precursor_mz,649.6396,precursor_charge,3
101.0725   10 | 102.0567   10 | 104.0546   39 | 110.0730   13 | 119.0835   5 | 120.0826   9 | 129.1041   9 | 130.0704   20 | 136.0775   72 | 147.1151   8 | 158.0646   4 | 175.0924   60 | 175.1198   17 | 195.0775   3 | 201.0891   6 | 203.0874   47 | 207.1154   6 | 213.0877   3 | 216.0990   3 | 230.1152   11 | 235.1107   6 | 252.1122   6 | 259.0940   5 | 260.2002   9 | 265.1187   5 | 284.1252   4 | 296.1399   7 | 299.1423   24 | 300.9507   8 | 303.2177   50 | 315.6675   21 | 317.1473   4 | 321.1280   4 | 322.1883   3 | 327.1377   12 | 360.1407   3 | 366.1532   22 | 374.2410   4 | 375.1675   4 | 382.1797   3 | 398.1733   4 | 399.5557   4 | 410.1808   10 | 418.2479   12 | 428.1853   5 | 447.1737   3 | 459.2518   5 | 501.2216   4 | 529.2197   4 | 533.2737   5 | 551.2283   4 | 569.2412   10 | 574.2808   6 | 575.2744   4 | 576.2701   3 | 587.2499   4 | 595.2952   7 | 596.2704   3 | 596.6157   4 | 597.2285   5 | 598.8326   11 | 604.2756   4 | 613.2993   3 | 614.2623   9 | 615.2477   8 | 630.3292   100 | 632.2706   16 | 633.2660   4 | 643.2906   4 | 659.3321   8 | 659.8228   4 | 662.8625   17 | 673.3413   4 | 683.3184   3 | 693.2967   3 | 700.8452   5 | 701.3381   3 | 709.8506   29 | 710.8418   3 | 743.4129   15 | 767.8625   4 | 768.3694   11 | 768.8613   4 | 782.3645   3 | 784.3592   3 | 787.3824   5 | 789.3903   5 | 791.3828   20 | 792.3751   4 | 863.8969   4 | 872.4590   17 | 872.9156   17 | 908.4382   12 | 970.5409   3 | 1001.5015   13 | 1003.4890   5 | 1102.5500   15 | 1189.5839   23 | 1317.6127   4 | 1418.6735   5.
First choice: MAYYTQSTEEIPDDKR
Confidence: high
Also possible: none found
Mods: none
Molecular formula: C83H127N21O31S
Theoretical neutral mass: 1945.8728 Da
Precursor mass error: +12.4 ppm
Explained intensity: 68%
Backbone bonds with an ion: 15 of 15
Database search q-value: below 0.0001
Observed mass: 1945.897 Da
Fragment ions: {"y5": 630.3292, "immonium Y": 136.0775, "a2": 175.0924, "y2": 303.2177, "b2": 203.0874, "immonium M": 104.0546, "y12(2+)": 709.8506, "int. YY-CO": 299.1423, "y10": 1189.5839, "b3": 366.1532, "y5(2+)": 315.6675, "y13(2+)": 791.3828, "y14(2+)": 872.9156, "y7": 872.4590, "y1": 175.1198, "y9": 1102.5500, "y6": 743.4129, "y8": 1001.5015, "y15(2+)": 908.4382, "int. YY": 327.1377, "y3": 418.2479, "int. TQ": 230.1152, "immonium E": 102.0567, "immonium Q": 101.0725, "y11(2+)": 659.3321, "y10(2+)": 595.2952, "int. AY": 235.1107, "int. AY-CO": 207.1154, "y4": 533.2737, "int. EE": 259.0940, "y12-H2O(2+)": 700.8452, "int. YYT": 428.1853, "a4": 501.2216, "int. AYY": 398.1733, "b4": 529.2197, "int. TQS": 317.1473, "y12-NH3(2+)": 701.3381, "y5-NH3": 613.2993, "int. PD": 213.0877, "int. QS": 216.0990}
Likely also present: TGHNPADFTSQNVDHFR, charge 3, m/z 648.31; its peaks: b3 296.1399, b4 410.1808, y3 459.2518, y4 574.2808

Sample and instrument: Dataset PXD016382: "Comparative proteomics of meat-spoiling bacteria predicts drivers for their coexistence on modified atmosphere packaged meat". Conditions of this sample: material: bacterial cells; medium: meat simulation medium; time: exponential growth phase. Enzymatic digestion was performed using trypsin. Run on Q Exactive HF-X, fragmented with HCD.